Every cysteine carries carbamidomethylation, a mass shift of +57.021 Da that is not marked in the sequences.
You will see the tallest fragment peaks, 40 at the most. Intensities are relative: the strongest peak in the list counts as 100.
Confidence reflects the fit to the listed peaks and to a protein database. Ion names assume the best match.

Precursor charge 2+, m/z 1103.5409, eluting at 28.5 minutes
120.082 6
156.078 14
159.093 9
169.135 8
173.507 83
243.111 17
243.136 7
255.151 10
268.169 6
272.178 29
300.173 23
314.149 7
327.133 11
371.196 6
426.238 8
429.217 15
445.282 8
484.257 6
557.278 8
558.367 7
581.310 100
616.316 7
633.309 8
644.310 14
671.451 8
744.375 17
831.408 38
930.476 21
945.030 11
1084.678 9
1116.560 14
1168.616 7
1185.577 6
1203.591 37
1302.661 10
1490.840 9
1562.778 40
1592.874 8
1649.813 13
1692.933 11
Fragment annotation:
y1 +H: 156.08
y2 +S: 243.11
y3 +A: 314.15
y5 +GL: 484.26
y6 +P: 581.31
y7 +Y: 744.38
y8 +S: 831.41
y9 +V: 930.48
y10 +W: 1116.56
y11 +S: 1203.59
y12 +V: 1302.66
y14 +PY: 1562.78
y15 +S: 1649.81
b2 +WL: 300.17
b3 +E: 429.22
b4 +Q: 557.28
b5 +S: 644.31
y11-H2O: 1185.58
a2: 272.18
a5: 616.32
internal LE: 243.14
internal PGL: 268.17
internal LEQ: 371.20
internal PGLAS: 426.24
internal PYVSW: 633.31
Imm-W: 159.09
Interpretation: WLEQSPYVSWVSYPGLASH
Chance of being right: 0.99
Alternatives: none
Modified residues: none
Molecular formula: C105H144N24O29
Precursor mass error: +6.4 ppm
Intensity explained: 71%
Cleavages seen: 15 of 18
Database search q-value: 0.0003
From protein: Homocysteine/cysteine synthase (MET17, P06106)
Position in protein: 309-327
Observed mass: 2205.067 Da
Termini: one end was not made by the enzyme

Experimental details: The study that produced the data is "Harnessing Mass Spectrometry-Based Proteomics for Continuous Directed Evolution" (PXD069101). This sample is of Saccharomyces cerevisiae origin. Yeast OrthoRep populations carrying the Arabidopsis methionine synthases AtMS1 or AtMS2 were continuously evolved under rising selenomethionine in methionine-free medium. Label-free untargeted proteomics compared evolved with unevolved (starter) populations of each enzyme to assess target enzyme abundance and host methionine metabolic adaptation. Conditions of this sample: method: nano C18 LC, Orbitrap Fusion DDA, label-free. The protease used was trypsin. How were the ions fragmented? By HCD.